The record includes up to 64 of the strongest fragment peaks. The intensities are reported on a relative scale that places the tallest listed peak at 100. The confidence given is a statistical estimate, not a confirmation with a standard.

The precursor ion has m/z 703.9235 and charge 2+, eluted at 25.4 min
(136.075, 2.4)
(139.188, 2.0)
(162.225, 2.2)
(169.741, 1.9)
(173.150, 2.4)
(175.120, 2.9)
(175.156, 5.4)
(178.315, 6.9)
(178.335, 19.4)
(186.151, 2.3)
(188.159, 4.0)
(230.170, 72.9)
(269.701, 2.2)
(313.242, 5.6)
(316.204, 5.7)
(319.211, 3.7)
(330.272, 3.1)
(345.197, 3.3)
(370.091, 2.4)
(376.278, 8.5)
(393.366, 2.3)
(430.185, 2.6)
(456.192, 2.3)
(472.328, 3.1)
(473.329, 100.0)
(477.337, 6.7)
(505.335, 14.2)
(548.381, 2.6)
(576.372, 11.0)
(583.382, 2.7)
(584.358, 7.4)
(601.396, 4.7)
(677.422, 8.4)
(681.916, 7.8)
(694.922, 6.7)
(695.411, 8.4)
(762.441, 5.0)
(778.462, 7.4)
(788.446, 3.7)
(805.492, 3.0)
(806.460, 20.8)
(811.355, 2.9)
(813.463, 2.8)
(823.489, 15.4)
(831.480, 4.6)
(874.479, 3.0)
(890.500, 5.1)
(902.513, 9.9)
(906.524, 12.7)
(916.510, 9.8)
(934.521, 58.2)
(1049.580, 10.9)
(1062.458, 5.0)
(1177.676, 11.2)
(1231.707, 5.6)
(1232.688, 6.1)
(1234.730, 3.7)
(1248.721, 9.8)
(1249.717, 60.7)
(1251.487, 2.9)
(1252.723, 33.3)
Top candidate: K(+229.16)FAETQPK(+229.16) 75% or (+229.16)-KFAETQPK(+229.16) 10%
The fragments leave the site open.
Species: Homo sapiens
Neutral mass: 1405.832 Da
Matched peaks (top candidate):
- cleaved tag, 230.170
- a1, 330.272
- y1, 376.278
- y2, 473.329
- a2, 477.337
- b2, 505.335
- a3, 548.381
- b3, 576.372
- y3-H2O, 583.382
- y3-NH3, 584.358
- parent-H2O 2+, 694.922
- parent-NH3 2+, 695.411
- b5-H2O, 788.446
- b5, 806.460
- y5-H2O, 813.463
- y5, 831.480
- y6, 902.513
- a6, 906.524
- b6-H2O, 916.510
- b6, 934.521
- y7, 1049.580

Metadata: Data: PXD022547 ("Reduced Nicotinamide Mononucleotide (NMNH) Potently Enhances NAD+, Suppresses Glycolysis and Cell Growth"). The biological material was derived from Homo sapiens. Conditions of this sample: material: cultured cells. Digestion: trypsin. Instrument used: Orbitrap Fusion Lumos. Fragmentation used: HCD.